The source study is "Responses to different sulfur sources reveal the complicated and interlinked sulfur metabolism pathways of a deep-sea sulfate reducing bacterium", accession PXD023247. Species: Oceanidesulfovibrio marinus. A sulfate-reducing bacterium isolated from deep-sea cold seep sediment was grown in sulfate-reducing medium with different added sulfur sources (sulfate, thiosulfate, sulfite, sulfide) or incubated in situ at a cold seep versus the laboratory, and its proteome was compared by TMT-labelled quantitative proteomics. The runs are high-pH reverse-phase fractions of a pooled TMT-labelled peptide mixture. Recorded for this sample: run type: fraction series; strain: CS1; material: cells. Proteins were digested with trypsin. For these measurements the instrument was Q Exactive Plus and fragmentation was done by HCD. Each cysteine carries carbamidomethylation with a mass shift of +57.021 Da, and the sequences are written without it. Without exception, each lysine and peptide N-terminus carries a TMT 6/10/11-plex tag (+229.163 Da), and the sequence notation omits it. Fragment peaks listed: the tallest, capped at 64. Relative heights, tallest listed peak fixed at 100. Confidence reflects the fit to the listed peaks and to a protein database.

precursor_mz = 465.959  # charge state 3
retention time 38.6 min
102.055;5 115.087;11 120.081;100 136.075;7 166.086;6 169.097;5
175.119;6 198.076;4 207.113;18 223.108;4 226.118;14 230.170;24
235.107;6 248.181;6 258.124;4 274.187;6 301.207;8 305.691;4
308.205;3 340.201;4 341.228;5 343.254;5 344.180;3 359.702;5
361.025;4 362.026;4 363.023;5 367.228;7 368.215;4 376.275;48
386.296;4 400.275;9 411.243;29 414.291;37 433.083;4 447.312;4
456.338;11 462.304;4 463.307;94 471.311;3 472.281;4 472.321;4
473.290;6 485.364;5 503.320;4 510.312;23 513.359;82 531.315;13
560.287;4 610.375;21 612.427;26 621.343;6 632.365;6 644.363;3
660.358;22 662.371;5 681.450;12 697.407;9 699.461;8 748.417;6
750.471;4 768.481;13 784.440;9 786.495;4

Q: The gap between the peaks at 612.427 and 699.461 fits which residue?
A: The interval measures 87.034 and matches serine (S), residue mass 87.032.

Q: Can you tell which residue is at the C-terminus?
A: Lysine (K).

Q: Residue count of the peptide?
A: Peptide length = 9 residues.

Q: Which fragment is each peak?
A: y1+ at 376.275; y2+ at 463.307; y3+ at 610.375; y3++ at 305.691; y4+ at 697.407; y5+ at 784.440; b1+ at 301.207; b2+ at 414.291; b3+ at 513.359; b4+ at 612.427; b5+ at 699.461; b6+ at 786.495; y4-H2O++ at 340.201; b5-H2O+ at 681.450; b6-H2O+ at 768.481; a2+ at 386.296; a3+ at 485.364; int(SF-CO) at 207.113; int(SF) at 235.107; imm F at 120.081; cleaved tag at 230.170

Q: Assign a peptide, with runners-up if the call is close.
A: AIVVSSFSK [0.99]

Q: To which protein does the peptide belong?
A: Aminotransferase (E8L03_08315, A0ABX6NFX2), residues 239 to 247; the same sequence is also encoded elsewhere (other genes: 1).

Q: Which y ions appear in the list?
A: y1, y2, y3, y4 and y5.

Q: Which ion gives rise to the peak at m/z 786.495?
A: For m/z 786.495, the assignment is b6+: the first 6 residues (AIVVSS), charge 1+.